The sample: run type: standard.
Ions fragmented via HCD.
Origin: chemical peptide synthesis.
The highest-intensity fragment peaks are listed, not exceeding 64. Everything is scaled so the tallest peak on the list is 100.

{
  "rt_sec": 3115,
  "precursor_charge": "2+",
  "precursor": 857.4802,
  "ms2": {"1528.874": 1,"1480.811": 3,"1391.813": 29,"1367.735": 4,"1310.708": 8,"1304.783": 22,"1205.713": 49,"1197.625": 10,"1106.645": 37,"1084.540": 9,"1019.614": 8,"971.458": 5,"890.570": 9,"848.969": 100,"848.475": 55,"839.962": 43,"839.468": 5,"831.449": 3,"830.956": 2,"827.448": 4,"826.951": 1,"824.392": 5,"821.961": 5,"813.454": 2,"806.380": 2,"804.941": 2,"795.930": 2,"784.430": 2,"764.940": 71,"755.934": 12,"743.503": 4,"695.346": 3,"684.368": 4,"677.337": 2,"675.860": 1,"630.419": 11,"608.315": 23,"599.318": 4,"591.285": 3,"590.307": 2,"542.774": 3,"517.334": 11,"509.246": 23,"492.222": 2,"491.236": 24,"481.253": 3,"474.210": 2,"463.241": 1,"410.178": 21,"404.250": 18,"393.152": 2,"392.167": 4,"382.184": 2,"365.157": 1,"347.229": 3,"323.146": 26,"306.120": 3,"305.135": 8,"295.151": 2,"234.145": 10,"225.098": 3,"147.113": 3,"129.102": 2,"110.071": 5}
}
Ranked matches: {"ANHSVVSEFILLGLSK": "99%"}
Elemental formula: C78H128N20O23; Theoretical neutral mass: 1712.9461 Da; Share of listed intensity explained: 91%; Cleavages seen: 15 of 15; Residues whose order the peaks leave open: none
Marked peaks: 110.071 -> imm. H; 129.102 -> y1-H2O; 147.113 -> y1; 225.098 -> int(HS); 234.145 -> y2; 295.151 -> a3; 305.135 -> b3-H2O; 306.120 -> b3-NH3; 323.146 -> b3; 347.229 -> y3; 382.184 -> a4; 392.167 -> b4-H2O; 393.152 -> b4-NH3; 404.250 -> y4; 410.178 -> b4; 481.253 -> a5; 491.236 -> b5-H2O; 492.222 -> b5-NH3; 509.246 -> b5; 517.334 -> y5; 542.774 -> b10^2; 590.307 -> b6-H2O; 591.285 -> b6-NH3; 599.318 -> b11^2; 608.315 -> b6; 630.419 -> y6; 675.860 -> b13-NH3^2; 677.337 -> b7-H2O; 684.368 -> b13^2; 695.346 -> b7; 743.503 -> y7; 755.934 -> y14-H2O^2; 764.940 -> y14^2; 784.430 -> b15^2; 806.380 -> b8-H2O; 813.454 -> y15-NH3^2; 821.961 -> y15^2; 824.392 -> b8; 848.475 -> precursor-H2O^2; 848.969 -> precursor-NH3^2; 890.570 -> y8; 971.458 -> b9; 1019.614 -> y9; 1084.540 -> b10; 1106.645 -> y10; 1197.625 -> b11; 1205.713 -> y11; 1304.783 -> y12; 1310.708 -> b12; 1367.735 -> b13; 1391.813 -> y13; 1480.811 -> b14; 1528.874 -> y14